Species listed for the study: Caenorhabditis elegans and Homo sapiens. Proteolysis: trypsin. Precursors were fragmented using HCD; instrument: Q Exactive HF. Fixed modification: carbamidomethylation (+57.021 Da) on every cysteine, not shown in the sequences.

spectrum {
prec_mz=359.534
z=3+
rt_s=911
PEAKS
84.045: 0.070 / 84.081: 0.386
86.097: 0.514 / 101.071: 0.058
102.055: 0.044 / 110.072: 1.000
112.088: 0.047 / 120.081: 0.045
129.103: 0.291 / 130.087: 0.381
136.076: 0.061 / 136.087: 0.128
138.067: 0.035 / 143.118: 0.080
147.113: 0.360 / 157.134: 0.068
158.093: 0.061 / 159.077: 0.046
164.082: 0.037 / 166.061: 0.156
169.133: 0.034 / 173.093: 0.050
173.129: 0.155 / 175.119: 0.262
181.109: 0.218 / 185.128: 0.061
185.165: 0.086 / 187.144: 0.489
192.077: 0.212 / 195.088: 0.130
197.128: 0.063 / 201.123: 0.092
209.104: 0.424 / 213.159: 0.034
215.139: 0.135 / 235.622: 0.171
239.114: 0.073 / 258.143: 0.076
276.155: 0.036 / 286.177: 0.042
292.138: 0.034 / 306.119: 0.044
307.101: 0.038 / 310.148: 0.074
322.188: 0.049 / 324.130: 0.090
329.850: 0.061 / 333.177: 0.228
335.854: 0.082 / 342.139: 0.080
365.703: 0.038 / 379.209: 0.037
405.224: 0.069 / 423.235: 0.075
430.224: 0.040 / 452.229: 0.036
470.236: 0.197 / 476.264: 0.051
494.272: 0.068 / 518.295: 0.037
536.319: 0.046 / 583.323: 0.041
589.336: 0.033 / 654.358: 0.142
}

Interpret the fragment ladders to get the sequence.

A precursor at m/z 359.534 with charge 3+ means a neutral mass of 1075.580 Da.

y series from the C-terminal end, starting value H2O + H+ (19.018):
y1 147.113: +128.095 = K
y2 276.155: +129.042 = E
y3 333.177: +57.022 = G
y4 470.236: +137.059 = H
y5 583.323: +113.087 = L/I
y6 654.358: +71.035 = A
MH+ - last y ion: 422.23 = an open gap

b fragments, read from the N-terminus, starting with one proton (1.007):
b2 209.104: +208.097 = perhaps A + H (order unknown)
b3 310.148: +101.044 = T
b4 423.235: +113.087 = L/I
b5 494.272: +71.037 = A

That gives {208.097}TLALHGEK; these steps do not settle the rest. Mass does not tell L from I, so L stands for either.

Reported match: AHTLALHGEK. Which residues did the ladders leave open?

AH weighs 208.096, for the gap of 208.097.
The peptide's calculated mass is 1075.577 Da.

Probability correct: 0.99
Ions assigned: [(84.045, "imm(E-H2O)"), (84.081, "imm(K-NH3)"), (86.097, "imm(L/I)"), (102.055, "imm(E)"), (110.072, "imm(H)"), (129.103, "y1-H2O+"), (130.087, "y1-NH3+"), (147.113, "y1+"), (157.134, "int. LA-CO"), (181.109, "a2+"), (185.128, "int. LA"), (187.144, "int. TL-CO"), (195.088, "int. HG"), (197.128, "int. TL-H2O"), (209.104, "b2+"), (215.139, "int. TL"), (235.622, "y4++"), (239.114, "int. HT"), (258.143, "y2-H2O+"), (276.155, "y2+"), (286.177, "int. TLA"), (292.138, "b3-H2O+"), (306.119, "int. HGE-H2O"), (310.148, "b3+"), (322.188, "int. ALH"), (324.130, "int. HGE"), (333.177, "y3+"), (335.854, "y9+++"), (379.209, "int. ALHG"), (405.224, "b4-H2O+"), (423.235, "b4+"), (452.229, "y4-H2O+"), (470.236, "y4+"), (476.264, "b5-H2O+"), (494.272, "b5+"), (583.323, "y5+"), (654.358, "y6+")]